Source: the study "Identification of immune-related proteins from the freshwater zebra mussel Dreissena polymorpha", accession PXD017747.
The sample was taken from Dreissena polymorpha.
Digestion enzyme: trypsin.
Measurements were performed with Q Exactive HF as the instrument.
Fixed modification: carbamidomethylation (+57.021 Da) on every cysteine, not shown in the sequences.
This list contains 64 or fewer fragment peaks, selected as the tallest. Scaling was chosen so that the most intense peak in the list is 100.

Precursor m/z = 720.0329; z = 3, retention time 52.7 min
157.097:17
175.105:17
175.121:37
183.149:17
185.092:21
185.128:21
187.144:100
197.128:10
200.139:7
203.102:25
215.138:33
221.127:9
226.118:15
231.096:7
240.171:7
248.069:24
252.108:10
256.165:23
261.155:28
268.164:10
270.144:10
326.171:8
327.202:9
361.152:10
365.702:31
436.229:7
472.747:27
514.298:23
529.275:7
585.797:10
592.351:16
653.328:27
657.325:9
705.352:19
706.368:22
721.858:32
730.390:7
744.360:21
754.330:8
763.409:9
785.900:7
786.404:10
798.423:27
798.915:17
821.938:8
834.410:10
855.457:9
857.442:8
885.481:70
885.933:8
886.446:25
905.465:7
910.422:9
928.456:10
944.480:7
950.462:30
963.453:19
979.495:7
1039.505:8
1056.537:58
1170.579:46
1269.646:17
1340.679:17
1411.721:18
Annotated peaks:
175.105: a2
185.092: b2-H2O
203.102: b2
256.165: ALA internal
261.155: y2
327.202: ALAA internal
361.152: SCL internal
585.797: y10++
706.368: y13++
798.423: y15++
1039.505: y9-NH3
1056.537: y9
1170.579: y10
1269.646: y11
1340.679: y12
1411.721: y13
Top candidate: TTSCLALAAVNPEDRNALNK
Confidence in the match: high
PTMs: only the fixed ones | Calculated mass: 2157.0848 Da | Mass error: -3.7 ppm | Share of listed intensity explained: 30% | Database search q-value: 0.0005 | From protein: 60S ribosomal protein L7a (DPMN_156138, A0A9D4J7A4) | Species: Dreissena polymorpha